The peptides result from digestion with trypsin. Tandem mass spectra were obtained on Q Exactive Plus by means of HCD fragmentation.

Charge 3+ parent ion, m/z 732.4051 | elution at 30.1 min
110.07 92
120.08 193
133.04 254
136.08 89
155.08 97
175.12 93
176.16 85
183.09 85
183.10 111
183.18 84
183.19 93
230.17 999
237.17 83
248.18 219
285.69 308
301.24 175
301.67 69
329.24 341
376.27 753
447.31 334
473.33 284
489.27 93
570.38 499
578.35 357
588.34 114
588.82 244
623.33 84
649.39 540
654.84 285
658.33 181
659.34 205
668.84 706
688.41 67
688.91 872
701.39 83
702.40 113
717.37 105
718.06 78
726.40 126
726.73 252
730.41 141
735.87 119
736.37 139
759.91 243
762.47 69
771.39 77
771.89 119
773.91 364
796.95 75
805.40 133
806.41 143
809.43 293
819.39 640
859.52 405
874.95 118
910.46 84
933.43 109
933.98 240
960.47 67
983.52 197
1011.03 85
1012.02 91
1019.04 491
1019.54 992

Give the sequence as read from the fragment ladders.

The precursor's neutral mass is 2194.193 Da, given m/z 732.4051 and charge 3+.

Reading the y ions from the C-terminus, with water plus a proton (19.018) as the start:
y1 376.27: +357.25 = K(+229.16)
y2 447.31: +71.04 = A
y3 578.35: +131.04 = M
y4 649.39: +71.04 = A
y5 762.47: +113.08 = L/I
y6 859.52: +97.05 = P
Remaining mass between the last y ion and MH+: 1335.68 = an unread stretch

The b series is read from the N-terminus and starts from a proton (1.007):
b1 329.24: +328.23 = V with the terminal +229.16
b2 489.27: +160.03 = C(+57.02)
b(n) 819.39: +330.12 = an unread stretch

The complement of y 859.52 lies 517.30 from b 819.39: possibly C(+57.02) + K(+229.16) (order not shown)

These steps get as far as [TMT6plex]-VC[Carbamidomethyl]<gap 330.12><gap 517.30>PLAMAK[TMT6plex], leaving the gaps open. L stands for leucine or isoleucine, which have the same mass.

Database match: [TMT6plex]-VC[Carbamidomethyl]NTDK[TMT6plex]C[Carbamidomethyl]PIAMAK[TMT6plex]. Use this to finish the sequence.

330.12 = NTD (calculated 330.118)
517.30 = K[TMT6plex]C[Carbamidomethyl] (calculated 517.289)
Peptide mass: 2194.188 Da (calculated).

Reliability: 99%
Peak labels:
133.04  C(cam) immonium
230.17  whole tag
301.24  a1+
329.24  b1+
376.27  y1+
447.31  y2+
489.27  b2+
578.35  y3+
588.82  b6++
649.39  y4+
668.84  b7++
688.91  y8++
717.37  b8++
726.40  p-H2O+++
726.73  p-NH3+++
762.47  y5+
773.91  b9++
796.95  y10++
809.43  b10++
819.39  b5+
859.52  y6+
874.95  b11++
910.46  b12++
933.98  y12++